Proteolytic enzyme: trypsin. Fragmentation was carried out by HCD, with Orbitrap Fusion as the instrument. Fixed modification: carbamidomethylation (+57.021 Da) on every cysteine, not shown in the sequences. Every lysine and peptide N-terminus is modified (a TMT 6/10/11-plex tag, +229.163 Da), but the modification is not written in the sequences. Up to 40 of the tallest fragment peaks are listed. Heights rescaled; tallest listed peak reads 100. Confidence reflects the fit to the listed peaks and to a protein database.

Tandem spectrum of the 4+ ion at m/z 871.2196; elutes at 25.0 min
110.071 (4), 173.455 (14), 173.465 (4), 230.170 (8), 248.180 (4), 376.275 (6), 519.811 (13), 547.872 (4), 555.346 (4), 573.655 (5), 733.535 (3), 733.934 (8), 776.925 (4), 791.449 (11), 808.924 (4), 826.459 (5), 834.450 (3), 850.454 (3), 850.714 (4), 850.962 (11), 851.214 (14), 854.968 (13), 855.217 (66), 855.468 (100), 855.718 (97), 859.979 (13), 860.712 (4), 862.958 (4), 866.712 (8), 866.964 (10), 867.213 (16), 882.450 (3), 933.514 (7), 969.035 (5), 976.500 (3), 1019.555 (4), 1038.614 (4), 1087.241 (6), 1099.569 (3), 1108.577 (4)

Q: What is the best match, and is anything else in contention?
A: LVRPEVDVM[+15.9949]CTAFHDNEETFLKK
Confidence: 0.99

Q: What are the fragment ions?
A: 110.071 is Imm-H; 230.170 is tag ion; 376.275 is y1; 519.811 is b7^2+; 547.872 is y5^2+; 573.655 is y10^3+; 733.535 is y2; 733.934 is y8^2+; 791.449 is y9^2+; 808.924 is b12^2+; 855.217 is precursor-CH4SO^4+; 855.468 is precursor-CH4SO^4+ M+1; 855.718 is precursor-CH4SO^4+ M+2; 859.979 is y10^2+; 866.712 is precursor-H2O^4+; 866.964 is precursor-NH3^4+; 867.213 is precursor-NH3^4+ M+1; 882.450 is b13^2+; 933.514 is y11^2+; 969.035 is y12^2+; 1019.555 is y13^2+; 1038.614 is b7; 1099.569 is y14^2+

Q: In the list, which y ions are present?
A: y1, y2, y5, y8, y9, y10, y11, y12, y13 and y14.

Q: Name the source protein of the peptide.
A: Albumin (ALB, P02768), residues 139 to 161.

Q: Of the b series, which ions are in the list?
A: b7, b12 and b13.

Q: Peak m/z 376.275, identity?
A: At m/z 376.275 the ion is y1, which denotes the last residue (K), charge 1+.